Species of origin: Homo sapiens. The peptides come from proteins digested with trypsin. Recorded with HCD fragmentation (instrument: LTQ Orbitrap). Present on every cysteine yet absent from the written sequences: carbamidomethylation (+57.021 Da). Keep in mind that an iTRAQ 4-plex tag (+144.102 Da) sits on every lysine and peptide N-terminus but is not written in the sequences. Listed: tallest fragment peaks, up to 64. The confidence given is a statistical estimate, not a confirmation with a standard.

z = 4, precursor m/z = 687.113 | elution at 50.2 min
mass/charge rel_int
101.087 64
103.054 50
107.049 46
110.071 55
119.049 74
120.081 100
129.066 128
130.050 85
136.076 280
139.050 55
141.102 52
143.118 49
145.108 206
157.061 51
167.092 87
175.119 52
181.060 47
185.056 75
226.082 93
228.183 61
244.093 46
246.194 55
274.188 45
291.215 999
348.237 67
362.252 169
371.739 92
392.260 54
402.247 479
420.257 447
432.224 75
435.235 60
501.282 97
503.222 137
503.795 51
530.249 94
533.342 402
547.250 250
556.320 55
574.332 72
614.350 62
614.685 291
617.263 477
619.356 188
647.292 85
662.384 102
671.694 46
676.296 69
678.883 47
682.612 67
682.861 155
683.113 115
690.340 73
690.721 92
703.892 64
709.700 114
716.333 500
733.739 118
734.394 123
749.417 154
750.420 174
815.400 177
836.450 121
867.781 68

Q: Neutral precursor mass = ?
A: 2744.423 Da, the result of (m/z minus 1.00728) times 4.

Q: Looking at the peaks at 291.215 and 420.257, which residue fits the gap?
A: The difference is 129.042, which corresponds to glutamate (E), residue mass 129.043.

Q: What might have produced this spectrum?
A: GTEDELDKYSEALKDAQEK
Confidence: 99%
Runners-up: none

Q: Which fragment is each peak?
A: 136.08 Y immonium | 145.11 tag ion | 274.19 y1-17 | 291.22 y1 | 402.25 y2-18 | 420.26 y2 | 432.22 b3 | 503.80 y6^2+ | 547.25 b4 | 614.69 y12^3+ | 619.36 y4 | 676.30 b5 | 682.61 parent-18^4+ | 682.86 parent-17^4+ | 683.11 parent-17^4+ iso1 | 690.72 y14^3+ | 703.89 y10^2+ | 709.70 b15^3+ | 733.74 y15^3+ | 734.39 y5

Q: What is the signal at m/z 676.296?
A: Identity of m/z 676.296: b5 - the first 5 residues (GTEDE), charge 1+.

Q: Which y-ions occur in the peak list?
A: y1, y2, y4, y5, y6, y10, y12, y14 and y15.

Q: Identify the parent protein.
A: Tropomyosin alpha-3 chain (TPM3, P06753), residues 53 to 71 (other genes whose proteins hold it: 1).

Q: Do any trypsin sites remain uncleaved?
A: It contains 2, located after K8 and K14.